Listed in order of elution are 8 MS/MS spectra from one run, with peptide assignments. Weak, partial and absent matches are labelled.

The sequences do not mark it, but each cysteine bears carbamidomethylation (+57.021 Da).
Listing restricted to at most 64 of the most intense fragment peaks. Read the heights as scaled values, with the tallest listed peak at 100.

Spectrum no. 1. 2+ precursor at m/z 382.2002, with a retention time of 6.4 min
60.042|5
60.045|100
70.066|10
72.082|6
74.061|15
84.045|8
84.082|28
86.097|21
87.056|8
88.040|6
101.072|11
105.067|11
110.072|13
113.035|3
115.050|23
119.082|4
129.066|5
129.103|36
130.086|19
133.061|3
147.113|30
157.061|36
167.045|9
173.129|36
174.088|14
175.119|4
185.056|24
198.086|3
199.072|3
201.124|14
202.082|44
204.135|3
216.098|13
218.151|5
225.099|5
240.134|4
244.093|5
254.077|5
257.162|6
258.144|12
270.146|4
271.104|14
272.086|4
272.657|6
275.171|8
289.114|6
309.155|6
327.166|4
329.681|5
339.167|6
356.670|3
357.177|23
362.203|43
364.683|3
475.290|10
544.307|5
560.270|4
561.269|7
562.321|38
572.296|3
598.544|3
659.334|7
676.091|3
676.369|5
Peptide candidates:
1. SNSLSQK [very strong, 99%]
Peaks accounted for:
60.042|5 [?]
60.045|100 [a1]
70.066|10 [?]
72.082|6 [?]
74.061|15 [?]
84.045|8 [imm(Q-NH3)]
84.082|28 [imm(K-NH3)]
86.097|21 [imm(L/I)]
87.056|8 [imm(N)]
88.040|6 [?]
101.072|11 [imm(Q)]
105.067|11 [?]
110.072|13 [?]
113.035|3 [?]
115.050|23 [?]
119.082|4 [?]
129.066|5 [?]
129.103|36 [y1-H2O]
130.086|19 [y1-NH3]
133.061|3 [?]
147.113|30 [y1]
157.061|36 [?]
167.045|9 [?]
173.129|36 [internal SL-CO]
174.088|14 [a2]
175.119|4 [?]
185.056|24 [b2-NH3]
198.086|3 [internal SQ-H2O]
199.072|3 [?]
201.124|14 [internal SL]
202.082|44 [b2]
204.135|3 [?]
216.098|13 [internal SQ]
218.151|5 [?]
225.099|5 [?]
240.134|4 [?]
244.093|5 [?]
254.077|5 [?]
257.162|6 [y2-H2O]
258.144|12 [y2-NH3]
270.146|4 [?]
271.104|14 [b3-H2O]
272.086|4 [b3-NH3]
272.657|6 [y5-H2O++]
275.171|8 [y2]
289.114|6 [b3]
309.155|6 [?]
327.166|4 [?]
329.681|5 [y6-H2O++]
339.167|6 [?]
356.670|3 [?]
357.177|23 [?]
362.203|43 [y3]
364.683|3 [?]
475.290|10 [y4]
544.307|5 [y5-H2O]
560.270|4 [?]
561.269|7 [?]
562.321|38 [y5]
572.296|3 [?]
598.544|3 [?]
659.334|7 [y6-NH3]
676.091|3 [?]
676.369|5 [y6]

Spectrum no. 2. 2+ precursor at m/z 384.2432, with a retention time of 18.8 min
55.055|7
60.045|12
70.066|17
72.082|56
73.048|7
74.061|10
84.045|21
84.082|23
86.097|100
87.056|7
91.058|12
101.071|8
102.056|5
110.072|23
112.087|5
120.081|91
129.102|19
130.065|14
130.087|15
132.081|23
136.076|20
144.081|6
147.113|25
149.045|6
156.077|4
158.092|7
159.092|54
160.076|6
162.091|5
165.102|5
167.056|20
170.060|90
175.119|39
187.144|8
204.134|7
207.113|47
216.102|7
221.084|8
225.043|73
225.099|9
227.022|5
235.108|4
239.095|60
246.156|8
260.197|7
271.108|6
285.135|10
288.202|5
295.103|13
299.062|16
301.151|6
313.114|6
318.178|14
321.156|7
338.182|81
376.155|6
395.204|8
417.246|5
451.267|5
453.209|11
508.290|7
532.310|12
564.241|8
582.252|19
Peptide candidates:
1. VHTGILK [weak, 60%]
2. ASVHLLK [very weak, 25%]
Peaks accounted for (top candidate):
55.055|7 [?]
60.045|12 [?]
70.066|17 [?]
72.082|56 [imm(V)]
73.048|7 [?]
74.061|10 [imm(T)]
84.045|21 [?]
84.082|23 [imm(K-NH3)]
86.097|100 [imm(L/I)]
87.056|7 [?]
91.058|12 [?]
101.071|8 [?]
102.056|5 [?]
110.072|23 [imm(H)]
112.087|5 [?]
120.081|91 [?]
129.102|19 [y1-H2O]
130.065|14 [?]
130.087|15 [y1-NH3]
132.081|23 [?]
136.076|20 [?]
144.081|6 [?]
147.113|25 [y1]
149.045|6 [?]
156.077|4 [?]
158.092|7 [?]
159.092|54 [?]
160.076|6 [?]
162.091|5 [?]
165.102|5 [?]
167.056|20 [?]
170.060|90 [?]
175.119|39 [?]
187.144|8 [?]
204.134|7 [?]
207.113|47 [?]
216.102|7 [?]
221.084|8 [?]
225.043|73 [?]
225.099|9 [?]
227.022|5 [?]
235.108|4 [?]
239.095|60 [?]
246.156|8 [?]
260.197|7 [y2]
271.108|6 [?]
285.135|10 [?]
288.202|5 [?]
295.103|13 [?]
299.062|16 [?]
301.151|6 [?]
313.114|6 [?]
318.178|14 [?]
321.156|7 [?]
338.182|81 [b3]
376.155|6 [?]
395.204|8 [b4]
417.246|5 [?]
451.267|5 [?]
453.209|11 [?]
508.290|7 [b5]
532.310|12 [?]
564.241|8 [?]
582.252|19 [?]

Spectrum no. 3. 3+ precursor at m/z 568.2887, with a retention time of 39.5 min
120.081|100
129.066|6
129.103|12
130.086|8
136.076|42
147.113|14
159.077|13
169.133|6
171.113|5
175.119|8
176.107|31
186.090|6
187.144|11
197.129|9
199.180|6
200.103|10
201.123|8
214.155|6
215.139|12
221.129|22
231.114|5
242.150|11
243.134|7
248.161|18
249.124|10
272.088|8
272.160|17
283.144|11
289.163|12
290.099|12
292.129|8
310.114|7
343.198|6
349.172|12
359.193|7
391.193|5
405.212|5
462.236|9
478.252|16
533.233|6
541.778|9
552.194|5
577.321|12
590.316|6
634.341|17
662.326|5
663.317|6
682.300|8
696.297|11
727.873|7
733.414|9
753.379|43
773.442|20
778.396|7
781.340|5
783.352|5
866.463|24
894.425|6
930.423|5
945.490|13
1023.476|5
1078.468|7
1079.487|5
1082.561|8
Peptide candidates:
1. FTIQMHGDPVVTETK [very strong, 99%]
Peaks accounted for:
120.081|100 [imm(F)]
129.066|6 [?]
129.103|12 [y1-H2O]
130.086|8 [y1-NH3]
136.076|42 [?]
147.113|14 [y1]
159.077|13 [?]
169.133|6 [?]
171.113|5 [?]
175.119|8 [?]
176.107|31 [?]
186.090|6 [?]
187.144|11 [?]
197.129|9 [?]
199.180|6 [?]
200.103|10 [?]
201.123|8 [?]
214.155|6 [?]
215.139|12 [?]
221.129|22 [a2]
231.114|5 [b2-H2O]
242.150|11 [?]
243.134|7 [?]
248.161|18 [y2]
249.124|10 [b2]
272.088|8 [?]
272.160|17 [?]
283.144|11 [?]
289.163|12 [y5++]
290.099|12 [?]
292.129|8 [?]
310.114|7 [internal HGD]
343.198|6 [internal TIQ]
349.172|12 [?]
359.193|7 [y3-H2O]
391.193|5 [?]
405.212|5 [?]
462.236|9 [?]
478.252|16 [y4]
533.233|6 [?]
541.778|9 [y10++]
552.194|5 [?]
577.321|12 [y5]
590.316|6 [?]
634.341|17 [?]
662.326|5 [y12-H2O++]
663.317|6 [?]
682.300|8 [?]
696.297|11 [?]
727.873|7 [y13++]
733.414|9 [?]
753.379|43 [?]
773.442|20 [y7]
778.396|7 [y14++]
781.340|5 [?]
783.352|5 [?]
866.463|24 [?]
894.425|6 [?]
930.423|5 [b8]
945.490|13 [y9]
1023.476|5 [?]
1078.468|7 [?]
1079.487|5 [?]
1082.561|8 [?]

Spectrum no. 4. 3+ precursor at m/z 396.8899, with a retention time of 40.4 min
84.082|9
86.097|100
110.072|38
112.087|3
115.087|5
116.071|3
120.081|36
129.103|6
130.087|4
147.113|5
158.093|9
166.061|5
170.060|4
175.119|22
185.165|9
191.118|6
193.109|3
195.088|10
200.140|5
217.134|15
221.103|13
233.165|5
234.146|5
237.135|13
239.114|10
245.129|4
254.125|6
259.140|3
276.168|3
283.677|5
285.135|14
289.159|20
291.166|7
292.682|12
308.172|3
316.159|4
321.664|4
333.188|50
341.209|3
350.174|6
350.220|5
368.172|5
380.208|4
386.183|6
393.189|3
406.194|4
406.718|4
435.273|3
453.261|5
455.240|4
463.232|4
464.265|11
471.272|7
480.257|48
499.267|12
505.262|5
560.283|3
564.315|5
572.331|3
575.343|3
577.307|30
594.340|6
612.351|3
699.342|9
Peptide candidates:
1. LFHTIPFGTR [very strong, 99%]
Peaks accounted for:
84.082|9 [?]
86.097|100 [imm(L/I)]
110.072|38 [imm(H)]
112.087|3 [imm(R-NH3)]
115.087|5 [?]
116.071|3 [?]
120.081|36 [imm(F)]
129.103|6 [?]
130.087|4 [?]
147.113|5 [?]
158.093|9 [y1-NH3]
166.061|5 [?]
170.060|4 [?]
175.119|22 [y1]
185.165|9 [?]
191.118|6 [?]
193.109|3 [?]
195.088|10 [?]
200.140|5 [?]
217.134|15 [internal PF-CO]
221.103|13 [internal HT-H2O]
233.165|5 [a2]
234.146|5 [?]
237.135|13 [?]
239.114|10 [internal HT]
245.129|4 [internal PF]
254.125|6 [?]
259.140|3 [y2-NH3]
276.168|3 [y2]
283.677|5 [?]
285.135|14 [internal FH]
289.159|20 [y5++]
291.166|7 [?]
292.682|12 [?]
308.172|3 [?]
316.159|4 [y3-NH3]
321.664|4 [?]
333.188|50 [y3]
341.209|3 [?]
350.174|6 [?]
350.220|5 [?]
368.172|5 [internal FHT-H2O]
380.208|4 [b3-H2O]
386.183|6 [internal FHT]
393.189|3 [?]
406.194|4 [?]
406.718|4 [?]
435.273|3 [?]
453.261|5 [?]
455.240|4 [?]
463.232|4 [y4-NH3]
464.265|11 [?]
471.272|7 [a4]
480.257|48 [y4]
499.267|12 [b4]
505.262|5 [?]
560.283|3 [y5-NH3]
564.315|5 [?]
572.331|3 [?]
575.343|3 [?]
577.307|30 [y5]
594.340|6 [b5-H2O]
612.351|3 [b5]
699.342|9 [?]

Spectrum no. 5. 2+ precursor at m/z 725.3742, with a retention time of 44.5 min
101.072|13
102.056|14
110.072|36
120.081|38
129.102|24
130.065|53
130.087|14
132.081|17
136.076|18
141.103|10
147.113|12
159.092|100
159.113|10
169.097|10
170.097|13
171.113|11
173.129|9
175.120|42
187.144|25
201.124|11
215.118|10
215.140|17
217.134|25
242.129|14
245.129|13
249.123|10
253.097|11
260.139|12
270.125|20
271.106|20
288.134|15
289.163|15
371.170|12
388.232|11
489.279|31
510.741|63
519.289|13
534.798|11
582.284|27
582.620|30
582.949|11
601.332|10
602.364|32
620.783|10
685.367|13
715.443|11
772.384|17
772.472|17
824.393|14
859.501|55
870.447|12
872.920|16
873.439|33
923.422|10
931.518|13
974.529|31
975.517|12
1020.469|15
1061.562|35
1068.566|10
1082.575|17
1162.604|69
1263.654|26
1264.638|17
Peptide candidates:
1. WTTSDSGLLTVNR [very strong, 99%]
Peaks accounted for:
101.072|13 [?]
102.056|14 [?]
110.072|36 [?]
120.081|38 [?]
129.102|24 [?]
130.065|53 [?]
130.087|14 [?]
132.081|17 [?]
136.076|18 [?]
141.103|10 [?]
147.113|12 [?]
159.092|100 [imm(W)]
159.113|10 [?]
169.097|10 [?]
170.097|13 [?]
171.113|11 [?]
173.129|9 [?]
175.120|42 [y1]
187.144|25 [?]
201.124|11 [?]
215.118|10 [?]
215.140|17 [?]
217.134|25 [?]
242.129|14 [?]
245.129|13 [?]
249.123|10 [?]
253.097|11 [?]
260.139|12 [a2]
270.125|20 [b2-H2O]
271.106|20 [?]
288.134|15 [b2]
289.163|15 [y2]
371.170|12 [b3-H2O]
388.232|11 [y3]
489.279|31 [y4]
510.741|63 [?]
519.289|13 [?]
534.798|11 [?]
582.284|27 [?]
582.620|30 [?]
582.949|11 [?]
601.332|10 [?]
602.364|32 [y5]
620.783|10 [?]
685.367|13 [?]
715.443|11 [y6]
772.384|17 [?]
772.472|17 [y7]
824.393|14 [?]
859.501|55 [y8]
870.447|12 [?]
872.920|16 [?]
873.439|33 [?]
923.422|10 [?]
931.518|13 [?]
974.529|31 [y9]
975.517|12 [?]
1020.469|15 [?]
1061.562|35 [y10]
1068.566|10 [?]
1082.575|17 [?]
1162.604|69 [y11]
1263.654|26 [y12]
1264.638|17 [?]

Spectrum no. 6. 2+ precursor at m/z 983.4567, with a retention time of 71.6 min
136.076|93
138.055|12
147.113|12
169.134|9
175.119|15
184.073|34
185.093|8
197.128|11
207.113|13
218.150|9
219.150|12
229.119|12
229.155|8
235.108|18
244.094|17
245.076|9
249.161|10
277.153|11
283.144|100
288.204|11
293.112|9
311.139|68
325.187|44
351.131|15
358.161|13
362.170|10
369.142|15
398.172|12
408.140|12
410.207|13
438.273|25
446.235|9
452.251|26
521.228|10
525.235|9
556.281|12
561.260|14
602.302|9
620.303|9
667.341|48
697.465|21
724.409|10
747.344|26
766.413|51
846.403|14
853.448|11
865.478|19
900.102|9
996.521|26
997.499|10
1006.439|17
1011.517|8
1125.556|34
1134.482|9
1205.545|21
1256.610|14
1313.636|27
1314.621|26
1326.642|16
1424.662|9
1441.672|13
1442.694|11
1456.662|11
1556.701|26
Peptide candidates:
1. YFVDQGMEMVVSQSFAK [very strong, 99%]
Peaks accounted for:
136.076|93 [imm(Y)]
138.055|12 [?]
147.113|12 [y1]
169.134|9 [?]
175.119|15 [?]
184.073|34 [?]
185.093|8 [?]
197.128|11 [?]
207.113|13 [internal SF-CO]
218.150|9 [y2]
219.150|12 [?]
229.119|12 [?]
229.155|8 [?]
235.108|18 [internal SF]
244.094|17 [internal DQ]
245.076|9 [?]
249.161|10 [?]
277.153|11 [?]
283.144|100 [a2]
288.204|11 [?]
293.112|9 [?]
311.139|68 [b2]
325.187|44 [?]
351.131|15 [?]
358.161|13 [?]
362.170|10 [internal FVD]
369.142|15 [?]
398.172|12 [?]
408.140|12 [?]
410.207|13 [b3]
438.273|25 [?]
446.235|9 [?]
452.251|26 [y4]
521.228|10 [?]
525.235|9 [b4]
556.281|12 [?]
561.260|14 [?]
602.302|9 [?]
620.303|9 [?]
667.341|48 [y6]
697.465|21 [?]
724.409|10 [?]
747.344|26 [?]
766.413|51 [y7]
846.403|14 [?]
853.448|11 [?]
865.478|19 [y8]
900.102|9 [?]
996.521|26 [y9]
997.499|10 [?]
1006.439|17 [?]
1011.517|8 [?]
1125.556|34 [y10]
1134.482|9 [?]
1205.545|21 [?]
1256.610|14 [y11]
1313.636|27 [y12]
1314.621|26 [?]
1326.642|16 [?]
1424.662|9 [y13-NH3]
1441.672|13 [y13]
1442.694|11 [?]
1456.662|11 [?]
1556.701|26 [y14]

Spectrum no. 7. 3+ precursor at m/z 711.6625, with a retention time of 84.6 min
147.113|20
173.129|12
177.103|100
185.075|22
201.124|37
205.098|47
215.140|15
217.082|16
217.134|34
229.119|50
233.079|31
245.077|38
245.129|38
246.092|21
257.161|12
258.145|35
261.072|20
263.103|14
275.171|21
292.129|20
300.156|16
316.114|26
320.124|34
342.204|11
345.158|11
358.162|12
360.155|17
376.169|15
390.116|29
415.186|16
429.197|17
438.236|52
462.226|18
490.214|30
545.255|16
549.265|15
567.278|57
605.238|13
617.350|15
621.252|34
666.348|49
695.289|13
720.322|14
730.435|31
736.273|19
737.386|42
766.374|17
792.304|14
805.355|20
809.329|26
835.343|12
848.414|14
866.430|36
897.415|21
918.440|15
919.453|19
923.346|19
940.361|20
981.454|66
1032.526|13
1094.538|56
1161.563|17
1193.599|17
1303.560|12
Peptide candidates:
1. GFDPFMNMVIDEAVEYQK [very strong, 99%]
Peaks accounted for:
147.113|20 [y1]
173.129|12 [?]
177.103|100 [a2]
185.075|22 [?]
201.124|37 [?]
205.098|47 [b2]
215.140|15 [?]
217.082|16 [internal DE-CO]
217.134|34 [internal PF-CO]
229.119|50 [?]
233.079|31 [?]
245.077|38 [internal DE]
245.129|38 [internal PF]
246.092|21 [internal MN]
257.161|12 [y2-H2O]
258.145|35 [y2-NH3]
261.072|20 [?]
263.103|14 [internal FD]
275.171|21 [y2]
292.129|20 [a3]
300.156|16 [internal EAV]
316.114|26 [internal DEA]
320.124|34 [b3]
342.204|11 [?]
345.158|11 [internal NMV]
358.162|12 [internal IDE]
360.155|17 [internal FDP]
376.169|15 [internal PFM]
390.116|29 [?]
415.186|16 [internal DEAV]
429.197|17 [internal IDEA]
438.236|52 [y3]
462.226|18 [?]
490.214|30 [internal PFMN]
545.255|16 [?]
549.265|15 [y4-H2O]
567.278|57 [y4]
605.238|13 [?]
617.350|15 [?]
621.252|34 [internal PFMNM]
666.348|49 [y5]
695.289|13 [b6]
720.322|14 [internal PFMNMV]
730.435|31 [?]
736.273|19 [?]
737.386|42 [y6]
766.374|17 [?]
792.304|14 [b7-NH3]
805.355|20 [?]
809.329|26 [b7]
835.343|12 [?]
848.414|14 [y7-H2O]
866.430|36 [y7]
897.415|21 [?]
918.440|15 [?]
919.453|19 [?]
923.346|19 [b8-NH3]
940.361|20 [?]
981.454|66 [y8]
1032.526|13 [?]
1094.538|56 [y9]
1161.563|17 [?]
1193.599|17 [y10]
1303.560|12 [?]
Further peaks fit a co-eluting peptide: DLGIHTEMFSDGVLDLIEK (3+), giving b2 229.12, y5 617.35, y6 730.44, b7 766.37, b8 897.42, b12 1303.56

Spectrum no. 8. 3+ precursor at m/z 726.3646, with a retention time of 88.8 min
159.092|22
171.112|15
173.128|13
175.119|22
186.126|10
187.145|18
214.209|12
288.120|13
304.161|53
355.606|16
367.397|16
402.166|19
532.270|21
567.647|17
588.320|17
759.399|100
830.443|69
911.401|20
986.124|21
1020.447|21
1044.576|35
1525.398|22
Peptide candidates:
1. NTGELEDNFITLAGGLLDER [strong, 90%]
Peaks accounted for:
159.092|22 [?]
171.112|15 [internal GL]
173.128|13 [?]
175.119|22 [y1]
186.126|10 [?]
187.145|18 [?]
214.209|12 [?]
288.120|13 [internal TGE]
304.161|53 [y2]
355.606|16 [?]
367.397|16 [?]
402.166|19 [b4]
532.270|21 [y4]
567.647|17 [?]
588.320|17 [?]
759.399|100 [y7]
830.443|69 [y8]
911.401|20 [?]
986.124|21 [?]
1020.447|21 [b9]
1044.576|35 [y10]
1525.398|22 [?]

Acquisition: Digestion enzyme: trypsin. Fragmentation | HCD.